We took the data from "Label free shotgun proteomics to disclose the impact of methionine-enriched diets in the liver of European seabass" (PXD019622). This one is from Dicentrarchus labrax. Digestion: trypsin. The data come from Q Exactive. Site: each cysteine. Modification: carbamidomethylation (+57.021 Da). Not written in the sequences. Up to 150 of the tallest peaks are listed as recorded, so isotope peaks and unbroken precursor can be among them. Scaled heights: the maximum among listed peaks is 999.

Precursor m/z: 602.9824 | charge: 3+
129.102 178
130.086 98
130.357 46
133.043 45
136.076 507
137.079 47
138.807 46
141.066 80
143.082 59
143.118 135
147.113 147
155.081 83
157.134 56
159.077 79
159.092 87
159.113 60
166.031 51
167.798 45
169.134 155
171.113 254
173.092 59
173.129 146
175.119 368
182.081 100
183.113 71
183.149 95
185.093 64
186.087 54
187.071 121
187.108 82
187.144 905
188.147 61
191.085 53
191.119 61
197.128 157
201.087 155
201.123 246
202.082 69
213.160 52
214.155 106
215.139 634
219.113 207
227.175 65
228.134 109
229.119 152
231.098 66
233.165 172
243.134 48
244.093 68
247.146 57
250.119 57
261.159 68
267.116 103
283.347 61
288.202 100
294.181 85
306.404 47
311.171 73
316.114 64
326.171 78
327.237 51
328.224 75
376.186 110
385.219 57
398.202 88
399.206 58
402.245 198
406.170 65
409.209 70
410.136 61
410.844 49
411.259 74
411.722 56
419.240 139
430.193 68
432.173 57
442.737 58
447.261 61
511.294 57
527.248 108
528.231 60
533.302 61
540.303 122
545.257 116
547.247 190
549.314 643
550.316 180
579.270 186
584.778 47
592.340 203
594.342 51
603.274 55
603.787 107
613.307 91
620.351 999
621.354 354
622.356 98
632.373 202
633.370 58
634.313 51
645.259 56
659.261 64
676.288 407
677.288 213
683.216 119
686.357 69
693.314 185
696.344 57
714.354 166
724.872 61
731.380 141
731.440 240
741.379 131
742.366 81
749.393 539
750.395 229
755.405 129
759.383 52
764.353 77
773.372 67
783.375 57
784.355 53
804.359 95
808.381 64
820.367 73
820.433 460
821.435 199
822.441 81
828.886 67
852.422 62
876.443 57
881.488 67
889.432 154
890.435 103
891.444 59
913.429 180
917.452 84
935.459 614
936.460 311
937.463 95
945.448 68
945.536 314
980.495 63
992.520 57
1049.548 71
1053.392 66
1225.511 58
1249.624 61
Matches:
1. TLLTESNIDAEAFNLR [99%]
Mods: none; Formula: C78H127N21O28; Monoisotopic mass: 1805.9159 Da; Mass error: +5.2 ppm; Bonds covered: 12 of 15; Taxon: Dicentrarchus labrax
Fragment assignments: y1 175.119, y2 288.202, y3 402.245, y4 549.314, y5 620.351, y6 749.393, y7 820.433, y8 935.459, y11 1249.624, b2 215.139, b3 328.224, b7 759.383, y3-NH3 385.219, y6-H2O 731.380, y8-H2O 917.452, b2-H2O 197.128, b4-H2O 411.259, b5-H2O 540.303, b7-H2O 741.379, b7-NH3 742.366, a2 187.144, internal DA-CO 159.077, internal AE-CO 173.092, internal DA 187.071, internal AF-CO 191.119, internal AE 201.087, internal ID-CO 201.123, internal SN 202.082, internal AF 219.113, internal LL 227.175, internal NI 228.134, internal ID 229.119, internal TE 231.098, internal DAE 316.114, internal SNID 430.193, internal TESN 432.173, a2+i 188.147, y4+i 550.316, y5+i 621.354, y5+2i 622.356, y6+i 750.395, y7+i 821.435, y7+2i 822.441, y8+i 936.460, y8+2i 937.463